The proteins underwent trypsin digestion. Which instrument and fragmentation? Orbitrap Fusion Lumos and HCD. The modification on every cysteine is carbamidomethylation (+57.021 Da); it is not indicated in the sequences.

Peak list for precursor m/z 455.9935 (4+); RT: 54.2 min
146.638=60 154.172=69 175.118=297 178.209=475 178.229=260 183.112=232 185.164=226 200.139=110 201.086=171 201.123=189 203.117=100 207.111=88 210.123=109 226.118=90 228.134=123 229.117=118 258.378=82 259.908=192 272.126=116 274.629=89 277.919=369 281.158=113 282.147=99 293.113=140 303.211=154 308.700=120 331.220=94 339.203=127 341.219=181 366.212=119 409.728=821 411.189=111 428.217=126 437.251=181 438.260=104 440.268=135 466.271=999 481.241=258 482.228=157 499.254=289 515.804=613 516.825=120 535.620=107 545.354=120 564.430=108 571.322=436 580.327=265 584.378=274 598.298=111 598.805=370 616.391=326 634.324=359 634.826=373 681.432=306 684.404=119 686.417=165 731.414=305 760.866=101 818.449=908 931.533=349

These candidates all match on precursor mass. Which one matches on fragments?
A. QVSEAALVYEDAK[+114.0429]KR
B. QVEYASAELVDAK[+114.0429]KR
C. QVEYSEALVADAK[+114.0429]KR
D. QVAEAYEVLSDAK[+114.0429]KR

Chosen: D (QVAEAYEVLSDAK[+114.0429]KR). The number of matched b and y ions is 8 for A, 8 for B, 8 for C and 16 for D.

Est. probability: 0.95
Competing matches: QVAEAYEVLSDAKK[+114.0429]R	0.05
Assigned peaks (first sequence): {"y1": 175.118, "y2": 303.211, "y3": 545.354, "y4": 616.391, "y4(2+)": 308.700, "y5": 731.414, "y5(2+)": 366.212, "y6": 818.449, "y6(2+)": 409.728, "y7": 931.533, "y7(2+)": 466.271, "y8(2+)": 515.804, "y9(2+)": 580.327, "b2": 228.134, "b4": 428.217, "b5": 499.254, "y9-H2O(2+)": 571.322, "b2-H2O": 210.123, "b3-H2O": 281.158, "b3-NH3": 282.147, "b4-NH3": 411.189, "b5-H2O": 481.241, "b5-NH3": 482.228, "a2": 200.139, "internal LS-H2O": 183.112, "internal AE": 201.086, "internal LS": 201.123, "internal EV": 229.117, "internal AEA": 272.126, "internal YE": 293.113}